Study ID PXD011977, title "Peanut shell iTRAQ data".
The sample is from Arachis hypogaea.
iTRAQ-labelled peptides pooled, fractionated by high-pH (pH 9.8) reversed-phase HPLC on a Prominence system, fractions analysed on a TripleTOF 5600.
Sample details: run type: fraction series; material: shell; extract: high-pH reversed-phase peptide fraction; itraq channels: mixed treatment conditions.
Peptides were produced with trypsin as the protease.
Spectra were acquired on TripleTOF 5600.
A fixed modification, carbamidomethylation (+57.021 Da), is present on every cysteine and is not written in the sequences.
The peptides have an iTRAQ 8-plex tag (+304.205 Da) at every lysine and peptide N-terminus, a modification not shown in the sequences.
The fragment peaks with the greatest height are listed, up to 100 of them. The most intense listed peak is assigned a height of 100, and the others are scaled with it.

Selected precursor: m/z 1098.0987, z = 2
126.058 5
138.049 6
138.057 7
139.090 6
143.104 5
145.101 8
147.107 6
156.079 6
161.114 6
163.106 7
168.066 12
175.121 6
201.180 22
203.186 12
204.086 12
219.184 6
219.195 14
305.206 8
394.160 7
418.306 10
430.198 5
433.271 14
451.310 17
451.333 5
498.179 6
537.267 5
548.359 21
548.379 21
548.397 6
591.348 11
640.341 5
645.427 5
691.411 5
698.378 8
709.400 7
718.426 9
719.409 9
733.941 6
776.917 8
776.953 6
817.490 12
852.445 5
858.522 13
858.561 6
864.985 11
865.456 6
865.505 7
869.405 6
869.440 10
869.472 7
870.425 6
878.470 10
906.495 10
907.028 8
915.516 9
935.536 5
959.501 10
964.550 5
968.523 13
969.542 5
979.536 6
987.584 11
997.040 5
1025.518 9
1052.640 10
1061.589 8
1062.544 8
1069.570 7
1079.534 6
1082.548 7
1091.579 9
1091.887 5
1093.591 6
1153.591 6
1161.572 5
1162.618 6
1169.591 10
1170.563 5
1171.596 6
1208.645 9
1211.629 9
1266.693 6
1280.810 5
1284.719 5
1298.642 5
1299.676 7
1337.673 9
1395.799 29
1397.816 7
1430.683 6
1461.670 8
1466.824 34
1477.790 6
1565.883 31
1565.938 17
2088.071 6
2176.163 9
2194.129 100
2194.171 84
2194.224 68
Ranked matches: {"GAGLDVFEDEPNVPK": "90%"}
Elemental formula: C84[13C]14H155N23[15N]2O31; Theoretical neutral mass: 2194.1731 Da; Intensity explained: 10%; Bonds covered: 9 of 14; Measured neutral mass: 2194.183 Da; Order not fixed by the main ion series: G1-A2, G3-D5, P11-V13
Interpreted peaks:
y1 451.310
y2 548.379
y5 858.522
y6 987.584
y10 1477.790
b2 433.271
b6 817.490
b7 964.550
b8 1093.591
b10 1337.673